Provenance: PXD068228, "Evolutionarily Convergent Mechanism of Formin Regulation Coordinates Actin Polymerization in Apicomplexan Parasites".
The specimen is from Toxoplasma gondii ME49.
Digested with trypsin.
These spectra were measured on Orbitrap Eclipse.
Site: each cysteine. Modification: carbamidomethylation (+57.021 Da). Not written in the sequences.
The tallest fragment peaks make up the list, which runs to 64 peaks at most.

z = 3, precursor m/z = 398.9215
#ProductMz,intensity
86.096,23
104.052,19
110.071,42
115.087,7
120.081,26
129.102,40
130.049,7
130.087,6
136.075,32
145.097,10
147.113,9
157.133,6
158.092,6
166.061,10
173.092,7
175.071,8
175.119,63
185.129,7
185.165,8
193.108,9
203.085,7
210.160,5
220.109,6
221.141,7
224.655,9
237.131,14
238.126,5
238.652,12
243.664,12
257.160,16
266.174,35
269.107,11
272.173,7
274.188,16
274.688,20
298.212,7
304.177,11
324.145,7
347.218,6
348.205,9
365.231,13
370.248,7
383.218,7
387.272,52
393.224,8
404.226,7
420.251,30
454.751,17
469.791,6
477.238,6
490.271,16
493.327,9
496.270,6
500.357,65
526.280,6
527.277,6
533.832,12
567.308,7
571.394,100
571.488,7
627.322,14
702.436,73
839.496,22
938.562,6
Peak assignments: 175.119 -> y1 +R; 274.188 -> y2 +V; 387.272 -> y3 +I; 500.357 -> y4 +I; 571.394 -> y5 +A; 702.436 -> y6 +M; 839.496 -> y7 +H; 420.251 -> y7^2+; 938.562 -> y8 +V; 533.832 -> y9^2+ +K; 129.102 -> b2^2+ +KK; 493.327 -> b4 +VH; 348.205 -> b6^2+ +MA; 158.092 -> y1-17; 257.160 -> y2-17; 370.248 -> y3-17; 238.652 -> b4-17^2+; 304.177 -> b5-17^2+; 157.133 -> internal AI-28; 185.129 -> internal AI; 203.085 -> internal MA; 269.107 -> internal HM; 298.212 -> internal AII; 365.231 -> internal KVH; 496.270 -> internal KVHM; 86.096 -> Imm-L/I; 104.052 -> Imm-M; 110.071 -> Imm-H
Top candidate: KKVHMAIIVR 0.99
Modified residues: none; Monoisotopic mass: 1193.7431 Da; Precursor mass error: -0.3 ppm; Bond coverage: 9 of 9; Protein: Ribosomal protein RPL23 (RPL23, A0A125YJR7); Observed mass: 1193.743 Da; Stretches of unproven order: none